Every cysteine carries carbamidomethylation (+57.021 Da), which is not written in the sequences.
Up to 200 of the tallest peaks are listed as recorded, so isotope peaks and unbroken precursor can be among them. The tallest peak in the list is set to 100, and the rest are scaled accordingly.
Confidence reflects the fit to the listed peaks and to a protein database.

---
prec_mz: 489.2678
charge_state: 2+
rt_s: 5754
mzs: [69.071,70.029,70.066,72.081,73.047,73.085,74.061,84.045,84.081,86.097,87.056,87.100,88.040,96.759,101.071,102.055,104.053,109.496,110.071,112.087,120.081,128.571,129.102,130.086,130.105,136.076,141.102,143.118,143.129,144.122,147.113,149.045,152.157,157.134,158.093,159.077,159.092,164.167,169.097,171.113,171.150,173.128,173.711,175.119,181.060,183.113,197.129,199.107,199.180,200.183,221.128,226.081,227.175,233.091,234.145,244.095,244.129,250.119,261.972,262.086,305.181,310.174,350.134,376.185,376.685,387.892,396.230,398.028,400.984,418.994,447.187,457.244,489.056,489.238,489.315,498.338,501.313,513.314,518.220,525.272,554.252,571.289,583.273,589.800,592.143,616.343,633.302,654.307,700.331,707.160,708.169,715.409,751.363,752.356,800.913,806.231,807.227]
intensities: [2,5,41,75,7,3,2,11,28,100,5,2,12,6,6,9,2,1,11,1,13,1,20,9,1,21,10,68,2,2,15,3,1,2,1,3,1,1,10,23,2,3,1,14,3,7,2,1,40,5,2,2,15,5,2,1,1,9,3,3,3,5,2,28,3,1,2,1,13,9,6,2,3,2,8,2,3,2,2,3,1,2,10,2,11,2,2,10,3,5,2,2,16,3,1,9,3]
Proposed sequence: ILPAYDASK
Assignment confidence: 99%
Modified residues: none | Calculated monoisotopic mass: 976.5229 Da | Mass error: -1.9 ppm | Intensity explained: 46% | From protein: Calponin-homology (CH) domain-containing protein (TRIADDRAFT_62084, B3SCS9) | Location: 2737-2745 | Measured neutral mass: 976.521 Da | Stretches of unproven order: Y5-D6
Interpreted peaks:
70.07  imm. P
84.08  imm. K-NH3
86.10  imm. L/I
87.10  imm. L/I M+1
88.04  imm. D
129.10  y1-H2O
130.09  y1-NH3
130.11  y1-H2O M+1
136.08  imm. Y
147.11  y1
199.18  a2
200.18  a2 M+1
227.18  b2
234.15  y2
305.18  y3
350.13  int(AYD)
376.19  y7^2
376.69  y7^2 M+1
447.19  int(PAYD)
583.27  y5
654.31  y6
751.36  y7

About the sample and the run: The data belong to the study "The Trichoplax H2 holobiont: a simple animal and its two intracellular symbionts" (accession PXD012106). In terms of species, the sample is from Trichoplax sp. H2. Experimental condition: material: whole animals. Proteins were cut into peptides with trypsin. Note that the data were acquired on Q Exactive with HCD fragmentation.